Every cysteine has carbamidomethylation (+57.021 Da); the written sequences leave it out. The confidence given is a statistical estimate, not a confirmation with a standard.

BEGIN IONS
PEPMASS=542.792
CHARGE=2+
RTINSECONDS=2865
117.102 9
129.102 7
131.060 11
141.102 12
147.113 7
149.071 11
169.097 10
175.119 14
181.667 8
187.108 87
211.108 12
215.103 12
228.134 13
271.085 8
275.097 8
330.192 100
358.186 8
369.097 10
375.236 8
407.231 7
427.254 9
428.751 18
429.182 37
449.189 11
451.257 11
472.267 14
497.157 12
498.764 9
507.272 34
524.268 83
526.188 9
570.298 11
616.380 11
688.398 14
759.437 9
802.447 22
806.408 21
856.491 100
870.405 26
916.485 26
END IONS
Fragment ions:
ion	m/z
y1	175.119
y3	375.236
y5	616.380
y7	802.447
y8	916.485
y9++	507.272
b2	169.097
y9-NH3++	498.764
b8-NH3	806.408
a2	141.102
Candidate sequences:
1. APNGEQILSR, probability 99%
Elemental formula: C45H77N15O16
Calculated monoisotopic mass: 1083.5673 Da
Share of listed intensity explained: 20%
Bond coverage: 6 of 9
Protein's organism: Mycobacterium tuberculosis
Residues whose order the peaks leave open: G4-E5, Q6-I7, L8-S9

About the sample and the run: The biological material was derived from Mycobacterium tuberculosis H37Rv. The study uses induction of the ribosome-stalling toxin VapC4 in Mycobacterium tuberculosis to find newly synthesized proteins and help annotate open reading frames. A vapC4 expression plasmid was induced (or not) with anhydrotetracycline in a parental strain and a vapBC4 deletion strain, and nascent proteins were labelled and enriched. Cleaved with trypsin. Measurements were performed with Orbitrap Eclipse as the instrument.